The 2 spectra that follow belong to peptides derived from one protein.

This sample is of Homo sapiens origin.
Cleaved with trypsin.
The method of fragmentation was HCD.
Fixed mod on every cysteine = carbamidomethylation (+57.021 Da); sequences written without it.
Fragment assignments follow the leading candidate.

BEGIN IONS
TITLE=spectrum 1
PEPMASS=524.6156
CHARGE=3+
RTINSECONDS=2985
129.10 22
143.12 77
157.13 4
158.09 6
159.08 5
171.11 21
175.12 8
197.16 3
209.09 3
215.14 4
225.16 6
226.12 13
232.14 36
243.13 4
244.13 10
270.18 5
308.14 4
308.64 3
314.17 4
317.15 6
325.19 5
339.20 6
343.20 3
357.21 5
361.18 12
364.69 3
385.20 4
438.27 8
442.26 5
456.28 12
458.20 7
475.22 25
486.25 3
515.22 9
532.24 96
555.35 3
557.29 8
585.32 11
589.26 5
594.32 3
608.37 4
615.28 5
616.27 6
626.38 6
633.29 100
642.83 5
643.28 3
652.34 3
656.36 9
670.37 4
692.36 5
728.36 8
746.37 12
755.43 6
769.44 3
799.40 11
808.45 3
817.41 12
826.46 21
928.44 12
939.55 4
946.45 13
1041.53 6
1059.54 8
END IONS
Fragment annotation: 143.12 -> a2, 158.09 -> y1-NH3, 159.08 -> int. TG, 171.11 -> b2, 175.12 -> y1, 215.14 -> int. LT, 232.14 -> y2, 243.13 -> int. LQ[+0.9840], 244.13 -> int. DK, 270.18 -> b3, 308.14 -> y6-H2O^2, 308.64 -> y6-NH3^2, 314.17 -> int. LQ[+0.9840]A, 317.15 -> y6^2, 343.20 -> int. VDK, 357.21 -> a4, 361.18 -> y3, 364.69 -> y7-H2O^2, 385.20 -> b4, 442.26 -> int. KLQ[+0.9840]A, 456.28 -> int. LVDK, 458.20 -> y4-NH3, 475.22 -> y4, 486.25 -> int. DKLQ[+0.9840], 515.22 -> y5-NH3, 532.24 -> y5, 585.32 -> y11-H2O^2, 594.32 -> y11^2, 608.37 -> b6-H2O, 615.28 -> y6-H2O, 616.27 -> y6-NH3, 626.38 -> b6, 633.29 -> y6, 642.83 -> y12-H2O^2, 692.36 -> y13-H2O^2, 728.36 -> y7-H2O, 746.37 -> y7, 755.43 -> b7, 799.40 -> y8-H2O, 808.45 -> b8-H2O, 817.41 -> y8, 826.46 -> b8, 928.44 -> y9-H2O, 939.55 -> b9, 946.45 -> y9, 1041.53 -> y10-H2O, 1059.54 -> y10
Best candidate: GLVDKLQ[+0.9840]ALTGNEGR
Est. probability: 0.99
Other candidates: none found

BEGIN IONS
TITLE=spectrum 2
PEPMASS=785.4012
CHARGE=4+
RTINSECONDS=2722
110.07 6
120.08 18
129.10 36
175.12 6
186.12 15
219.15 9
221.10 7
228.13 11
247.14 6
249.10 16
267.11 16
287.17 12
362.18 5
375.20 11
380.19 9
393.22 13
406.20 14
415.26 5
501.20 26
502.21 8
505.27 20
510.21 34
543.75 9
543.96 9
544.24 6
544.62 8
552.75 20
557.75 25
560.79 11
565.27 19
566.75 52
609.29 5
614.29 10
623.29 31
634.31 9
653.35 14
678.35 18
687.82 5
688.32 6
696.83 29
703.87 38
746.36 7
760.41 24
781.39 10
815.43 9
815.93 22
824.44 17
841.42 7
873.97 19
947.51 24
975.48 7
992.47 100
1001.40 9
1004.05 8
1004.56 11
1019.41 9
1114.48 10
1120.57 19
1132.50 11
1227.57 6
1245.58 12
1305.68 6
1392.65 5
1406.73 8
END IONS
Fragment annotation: 110.07 -> immonium H, 120.08 -> immonium F, 175.12 -> y1, 186.12 -> int. GK, 219.15 -> int. FV-CO, 228.13 -> int. NL, 247.14 -> int. FV, 249.10 -> b2-H2O, 267.11 -> b2, 287.17 -> int. TGK, 362.18 -> b3-H2O, 375.20 -> int. FVQ, 380.19 -> b3, 406.20 -> y4, 415.26 -> int. TGKK, 501.20 -> b9-H2O^2, 505.27 -> y5, 510.21 -> b9^2, 557.75 -> b10-H2O^2, 560.79 -> y10^2, 566.75 -> b10^2, 614.29 -> b11-H2O^2, 623.29 -> b11^2, 634.31 -> y6, 653.35 -> y12^2, 687.82 -> b12-H2O^2, 688.32 -> b12-NH3^2, 696.83 -> b12^2, 703.87 -> y13^2, 746.36 -> b13^2, 760.41 -> y14^2, 781.39 -> y7, 815.43 -> y15-H2O^2, 815.93 -> y15-NH3^2, 824.44 -> y15^2, 873.97 -> y16^2, 947.51 -> y17^2, 992.47 -> y9, 1001.40 -> b9-H2O, 1004.05 -> y18^2, 1004.56 -> y18^2 isotope, 1019.41 -> b9, 1114.48 -> b10-H2O, 1120.57 -> y10, 1132.50 -> b10, 1227.57 -> b11-H2O, 1245.58 -> b11, 1305.68 -> y12, 1392.65 -> b12, 1406.73 -> y13
Best candidate: EHLGHESDNLLFVQITGKKPNFEVGSSR
Est. probability: 0.99
Other candidates: none found

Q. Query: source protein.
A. Anamorsin (CIAPIN1, Q6FI81).

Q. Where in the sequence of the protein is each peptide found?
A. GLVDKLQALTGNEGR (27-41), EHLGHESDNLLFVQITGKKPNFEVGSSR (145-172).

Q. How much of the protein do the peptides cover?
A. Coverage 14% (43/312 residues).